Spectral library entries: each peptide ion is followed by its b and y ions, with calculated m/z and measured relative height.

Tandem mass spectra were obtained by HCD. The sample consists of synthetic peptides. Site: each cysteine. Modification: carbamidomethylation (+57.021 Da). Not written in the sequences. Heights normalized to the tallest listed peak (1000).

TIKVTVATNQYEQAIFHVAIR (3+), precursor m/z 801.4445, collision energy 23
<pre>
215.139 (143) (b(2))
442.302 (429) (b(4))
742.436 (286) (y(6))
845.439 (286) (y(14)(2+))
880.958 (429) (y(15)(2+))
930.492 (286) (y(16)(2+))
981.016 (1000) (y(17)(2+))
1030.550 (714) (y(18)(2+))
1094.597 (286) (y(19)(2+))
</pre>

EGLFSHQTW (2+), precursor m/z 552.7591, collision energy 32
<pre>
187.071 (410) (b(2))
205.097 (1000) (y(1))
300.155 (100) (b(3))
306.145 (190) (y(2))
403.185 (70) (y(6)(2+))
434.203 (50) (y(3))
571.262 (170) (y(4))
658.294 (340) (y(5))
671.315 (70) (b(6))
799.373 (70) (b(7))
805.363 (330) (y(6))
975.468 (90) (y(8))
</pre>

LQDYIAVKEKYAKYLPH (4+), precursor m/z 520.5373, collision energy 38
<pre>
156.077 (610) (y(1))
242.150 (100) (b(2))
253.130 (1000) (y(2))
329.190 (30) (y(5)(2+))
357.177 (70) (b(3))
364.708 (20) (y(6)(2+))
366.214 (70) (y(3))
446.240 (30) (y(7)(2+))
459.263 (10) (y(11)(3+))
482.942 (40) (y(12)(3+))
510.287 (40) (y(8)(2+))
520.240 (30) (b(4))
520.636 (40) (y(13)(3+))
529.277 (80) (y(4))
574.809 (30) (y(9)(2+))
638.856 (130) (y(10)(2+))
657.372 (60) (y(5))
688.390 (70) (y(11)(2+))
723.909 (120) (y(12)(2+))
728.409 (70) (y(6))
780.451 (40) (y(13)(2+))
891.472 (70) (y(7))
1019.567 (40) (y(8))
1148.610 (40) (y(9))
</pre>

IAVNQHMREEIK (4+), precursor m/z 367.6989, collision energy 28
<pre>
147.113 (190) (y(1))
185.128 (50) (b(2))
260.197 (190) (y(2))
389.239 (10) (y(3))
395.533 (70) (y(9)(3+))
403.215 (60) (y(6)(2+))
428.556 (130) (y(10)(3+))
452.235 (90) (y(11)(3+))
471.745 (180) (y(7)(2+))
535.774 (130) (y(8)(2+))
592.796 (1000) (y(9)(2+))
604.796 (10) (b(10)(2+))
642.330 (140) (y(10)(2+))
674.383 (10) (y(5))
805.424 (40) (y(6))
942.483 (60) (y(7))
</pre>

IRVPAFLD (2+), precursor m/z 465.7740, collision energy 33
<pre>
134.045 (80) (y(1))
247.129 (120) (y(2))
270.192 (40) (b(2))
342.713 (10) (b(6)(2+))
369.261 (40) (b(3))
537.351 (340) (b(5))
684.419 (1000) (b(6))
797.503 (50) (b(7))
</pre>

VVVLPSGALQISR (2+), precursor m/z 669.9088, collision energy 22
<pre>
199.144 (160) (b(2))
262.151 (10) (y(2))
298.213 (520) (b(3))
375.235 (10) (y(3))
411.297 (340) (b(4))
464.764 (230) (y(9)(2+))
503.294 (10) (y(4))
521.306 (150) (y(10)(2+))
570.840 (60) (y(11)(2+))
616.378 (10) (y(5))
744.436 (20) (y(7))
831.468 (30) (y(8))
928.521 (1000) (y(9))
1041.605 (100) (y(10))
1140.674 (90) (y(11))
</pre>

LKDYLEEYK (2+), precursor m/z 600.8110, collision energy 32
<pre>
147.113 (120) (y(1))
242.186 (160) (b(2))
310.176 (330) (y(2))
357.213 (100) (b(3))
439.219 (110) (y(3))
520.277 (30) (b(4))
544.269 (390) (y(8)(2+))
568.261 (140) (y(4))
633.361 (20) (b(5))
681.345 (140) (y(5))
762.403 (20) (b(6))
844.409 (250) (y(6))
891.446 (40) (b(7))
959.436 (1000) (y(7))
1054.509 (20) (b(8))
1087.531 (110) (y(8))
</pre>

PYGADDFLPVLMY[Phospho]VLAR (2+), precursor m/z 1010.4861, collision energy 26
<pre>
175.119 (20) (y(1))
246.156 (20) (y(2))
261.123 (40) (b(2))
318.145 (50) (b(3))
389.182 (60) (b(4))
504.209 (170) (b(5))
619.236 (150) (b(6))
701.338 (40) (y(5))
766.304 (90) (b(7))
832.379 (60) (y(6))
879.388 (240) (b(8))
945.463 (120) (y(7))
1044.531 (20) (y(8))
1075.510 (60) (b(10))
1141.584 (1000) (y(9))
1188.594 (20) (b(11))
1254.668 (190) (y(10))
1401.736 (100) (y(11))
1516.763 (70) (y(12))
1631.790 (30) (y(13))
1759.849 (40) (y(15))
</pre>

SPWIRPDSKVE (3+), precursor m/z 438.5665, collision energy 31
<pre>
148.060 (274) (y(1))
185.092 (219) (b(2))
247.129 (274) (y(2))
320.682 (14) (b(5)(2+))
337.671 (14) (y(6)(2+))
371.171 (41) (b(3))
375.224 (27) (y(3))
415.722 (96) (y(7)(2+))
462.256 (96) (y(4))
472.264 (644) (y(8)(2+))
565.304 (1000) (y(9)(2+))
583.819 (27) (b(10)(2+))
613.830 (96) (y(10)(2+))
674.336 (68) (y(6))
830.437 (27) (y(7))
852.436 (27) (b(7))
943.521 (14) (y(8))
</pre>

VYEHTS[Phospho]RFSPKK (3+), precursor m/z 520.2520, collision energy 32
<pre>
147.113 (580) (y(1))
263.139 (520) (b(2))
275.208 (80) (y(2))
372.261 (670) (y(3))
515.758 (240) (y(8)(2+))
529.241 (70) (b(4))
584.287 (700) (y(9)(2+))
648.808 (760) (y(10)(2+))
706.822 (130) (b(11)(2+))
730.340 (1000) (y(11)(2+))
929.460 (70) (y(7))
1030.508 (140) (y(8))
</pre>

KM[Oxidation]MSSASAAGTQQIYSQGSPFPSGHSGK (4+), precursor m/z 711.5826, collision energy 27
<pre>
204.134 (70) (y(2))
291.166 (70) (y(3))
335.169 (220) (y(7)(2+))
405.678 (180) (b(8)(2+))
428.225 (100) (y(4))
441.196 (170) (b(9)(2+))
457.230 (390) (y(9)(2+))
469.707 (80) (b(10)(2+))
479.225 (50) (y(14)(3+))
485.247 (60) (y(5))
500.746 (100) (y(10)(2+))
529.257 (100) (y(11)(2+))
572.279 (50) (y(6))
581.242 (70) (b(5))
584.260 (70) (b(12)(2+))
593.286 (50) (y(12)(2+))
636.802 (170) (y(13)(2+))
648.290 (160) (b(13)(2+))
652.279 (190) (b(6))
669.331 (980) (y(7))
702.340 (100) (y(21)(3+))
718.334 (470) (y(14)(2+))
739.311 (280) (b(7))
774.876 (400) (y(15)(2+))
810.348 (460) (b(8))
816.400 (140) (y(8))
838.905 (420) (y(16)(2+))
881.386 (250) (b(9))
902.934 (230) (y(17)(2+))
913.453 (1000) (y(9))
938.407 (190) (b(10))
981.969 (580) (y(19)(2+))
1000.485 (80) (y(10))
1017.487 (280) (y(20)(2+))
1053.006 (80) (y(21)(2+))
1057.506 (300) (y(11))
1096.522 (60) (y(22)(2+))
1272.597 (150) (y(13))
1435.660 (90) (y(14))
</pre>